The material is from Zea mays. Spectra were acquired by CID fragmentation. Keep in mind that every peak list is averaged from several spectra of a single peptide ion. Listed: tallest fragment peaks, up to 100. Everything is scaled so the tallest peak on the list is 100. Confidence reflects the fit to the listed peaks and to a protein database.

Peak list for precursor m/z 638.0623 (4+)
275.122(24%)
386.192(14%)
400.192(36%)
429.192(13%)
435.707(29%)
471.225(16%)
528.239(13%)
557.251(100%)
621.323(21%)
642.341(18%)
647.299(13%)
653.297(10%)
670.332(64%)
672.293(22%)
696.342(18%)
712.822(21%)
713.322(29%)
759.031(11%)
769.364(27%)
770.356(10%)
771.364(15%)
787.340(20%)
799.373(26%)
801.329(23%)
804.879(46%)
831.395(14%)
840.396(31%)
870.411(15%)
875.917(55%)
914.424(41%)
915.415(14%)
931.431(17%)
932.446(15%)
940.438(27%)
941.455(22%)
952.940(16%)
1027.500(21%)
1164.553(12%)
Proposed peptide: HHPGQIEAAAIMEHILEGSSYMK [0.99]
PTMs: none | Formula: C111H173N31O34S2 | Bond coverage: 16 of 22
Assignments: b2+ = 275.12, b7++ = 400.19, b4+ = 429.19, b8++ = 435.71, b9++ = 471.23, y4+ = 528.24, b5+ = 557.25, a6+ = 642.34, y11++ = 647.30, b6+ = 670.33, y6+ = 672.29, y12++ = 712.82, y12++ iso1 = 713.32, y21+++ = 759.03, y13++ = 769.36, b7+ = 799.37, y7+ = 801.33, y14++ = 804.88, y15-H2O++ = 831.40, y15++ = 840.40, b8+ = 870.41, y16++ = 875.92, y8+ = 914.42, y8+ iso1 = 915.42, y17-H2O++ = 931.43, y17++ = 940.44, b9+ = 941.46, y9+ = 1027.50, y10+ = 1164.55